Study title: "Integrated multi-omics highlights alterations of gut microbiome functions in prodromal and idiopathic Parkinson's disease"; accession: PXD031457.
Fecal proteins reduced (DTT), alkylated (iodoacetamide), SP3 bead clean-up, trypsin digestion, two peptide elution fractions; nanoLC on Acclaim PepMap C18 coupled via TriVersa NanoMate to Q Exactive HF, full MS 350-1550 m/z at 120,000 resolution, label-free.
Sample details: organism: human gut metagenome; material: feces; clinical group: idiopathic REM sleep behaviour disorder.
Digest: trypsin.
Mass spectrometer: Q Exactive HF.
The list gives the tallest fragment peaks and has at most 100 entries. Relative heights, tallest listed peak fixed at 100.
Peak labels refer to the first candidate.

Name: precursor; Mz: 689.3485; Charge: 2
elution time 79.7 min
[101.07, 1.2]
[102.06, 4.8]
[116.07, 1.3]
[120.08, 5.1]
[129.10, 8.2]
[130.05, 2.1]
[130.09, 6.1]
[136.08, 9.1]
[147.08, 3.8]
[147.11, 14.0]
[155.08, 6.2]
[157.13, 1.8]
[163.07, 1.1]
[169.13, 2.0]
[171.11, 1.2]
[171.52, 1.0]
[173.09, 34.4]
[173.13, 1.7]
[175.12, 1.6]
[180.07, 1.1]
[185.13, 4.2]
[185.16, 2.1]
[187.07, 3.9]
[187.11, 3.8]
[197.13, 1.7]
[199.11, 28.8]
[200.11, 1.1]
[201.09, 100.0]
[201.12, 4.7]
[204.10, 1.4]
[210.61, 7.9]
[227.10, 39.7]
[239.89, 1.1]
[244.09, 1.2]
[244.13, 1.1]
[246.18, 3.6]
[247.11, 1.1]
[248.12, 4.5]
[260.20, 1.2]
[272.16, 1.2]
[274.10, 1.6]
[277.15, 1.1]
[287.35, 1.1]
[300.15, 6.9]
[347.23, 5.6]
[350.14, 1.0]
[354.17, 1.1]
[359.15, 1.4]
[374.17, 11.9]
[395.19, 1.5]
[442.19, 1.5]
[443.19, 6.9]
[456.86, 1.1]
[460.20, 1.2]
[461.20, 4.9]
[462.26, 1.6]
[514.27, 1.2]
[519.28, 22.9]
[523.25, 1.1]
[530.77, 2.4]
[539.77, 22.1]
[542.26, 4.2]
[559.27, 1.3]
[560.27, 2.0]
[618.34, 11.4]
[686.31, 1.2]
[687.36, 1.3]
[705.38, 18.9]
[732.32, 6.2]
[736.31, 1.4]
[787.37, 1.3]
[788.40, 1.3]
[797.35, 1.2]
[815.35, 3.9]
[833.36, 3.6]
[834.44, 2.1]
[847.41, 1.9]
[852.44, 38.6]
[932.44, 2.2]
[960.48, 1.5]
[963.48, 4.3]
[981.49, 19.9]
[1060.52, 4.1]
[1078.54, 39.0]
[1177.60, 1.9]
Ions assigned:
mz,ion
102.06,imm(E)
120.08,imm(F)
129.10,y1-H2O
130.09,y1-NH3
147.11,y1
169.13,internal VP-CO
173.09,a2
173.13,internal TV-CO
187.11,internal SV
197.13,internal VP
199.11,internal PE-CO
201.09,b2
201.12,internal TV
227.10,internal PE
244.13,internal SVG
246.18,y2
272.16,a3
274.10,internal GDT
300.15,b3
347.23,y3
359.15,internal SVGD
374.17,internal PEF
461.20,internal PEFS
462.26,y4
519.28,y5
530.77,y10-H2O²⁺
539.77,y10²⁺
560.27,internal PEFSV
618.34,y6
687.36,y7-H2O
705.38,y7
834.44,y8-H2O
852.44,y8
963.48,y9-H2O
981.49,y9
1060.52,y10-H2O
1078.54,y10
1177.60,y11
Candidate peptides: {"AEVPEFSVGDTVK": "99%"}
Calculated mass: 1376.6824 Da
Error: +0.1 ppm
Cleavages seen: 11 of 12
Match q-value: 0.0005
Precursor neutral mass: 1376.682 Da